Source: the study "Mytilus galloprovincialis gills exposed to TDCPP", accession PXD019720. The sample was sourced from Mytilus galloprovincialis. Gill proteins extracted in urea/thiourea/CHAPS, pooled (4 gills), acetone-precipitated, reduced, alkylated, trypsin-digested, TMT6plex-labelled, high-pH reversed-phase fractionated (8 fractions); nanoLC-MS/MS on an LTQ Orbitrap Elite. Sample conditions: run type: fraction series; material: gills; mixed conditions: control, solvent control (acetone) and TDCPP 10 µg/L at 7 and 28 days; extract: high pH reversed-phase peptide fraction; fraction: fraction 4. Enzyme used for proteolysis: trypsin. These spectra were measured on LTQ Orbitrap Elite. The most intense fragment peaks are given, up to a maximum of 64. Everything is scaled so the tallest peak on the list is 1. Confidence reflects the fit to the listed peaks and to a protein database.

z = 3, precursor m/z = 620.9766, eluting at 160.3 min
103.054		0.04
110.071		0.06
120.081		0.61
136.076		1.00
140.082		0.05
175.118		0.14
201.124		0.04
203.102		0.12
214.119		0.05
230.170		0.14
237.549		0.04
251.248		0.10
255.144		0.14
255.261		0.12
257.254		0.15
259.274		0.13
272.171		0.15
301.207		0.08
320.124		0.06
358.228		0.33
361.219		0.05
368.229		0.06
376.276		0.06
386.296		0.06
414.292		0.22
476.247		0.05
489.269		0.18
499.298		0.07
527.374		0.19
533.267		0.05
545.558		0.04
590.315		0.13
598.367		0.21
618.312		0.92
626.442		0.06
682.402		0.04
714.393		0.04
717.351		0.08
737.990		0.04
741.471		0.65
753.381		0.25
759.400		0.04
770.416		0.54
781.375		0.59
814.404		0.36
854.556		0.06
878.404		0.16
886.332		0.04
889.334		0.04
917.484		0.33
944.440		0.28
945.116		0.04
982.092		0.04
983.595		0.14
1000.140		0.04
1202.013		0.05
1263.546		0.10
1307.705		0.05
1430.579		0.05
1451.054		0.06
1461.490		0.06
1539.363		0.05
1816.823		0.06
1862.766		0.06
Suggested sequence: (+229.16)-QMEYYFGDVNLPR (secure, 99%)
Modified residues: a TMT 6/10/11-plex tag on the N-terminus; Elemental formula: C82[13C]4H126N19[15N]O24S; From protein: Lupus La protein (MGAL_10B084019, A0A8B6G660); Protein positions: 60-72; Observed mass: 1859.908 Da; Order not shown by the fragments: G7-D8, N10-L11
Fragment assignments:
* 120.081 = immonium F
* 136.076 = immonium Y
* 175.118 = y1
* 214.119 = int VN
* 230.170 = whole tag
* 255.144 = y2-NH3
* 272.171 = y2
* 320.124 = int FGD
* 358.228 = b1
* 368.229 = y3-NH3
* 489.269 = b2
* 499.298 = y4
* 590.315 = a3
* 598.367 = y5
* 618.312 = b3
* 753.381 = a4
* 770.416 = y7
* 781.375 = b4
* 917.484 = y8
* 944.440 = b5
* 1263.546 = b8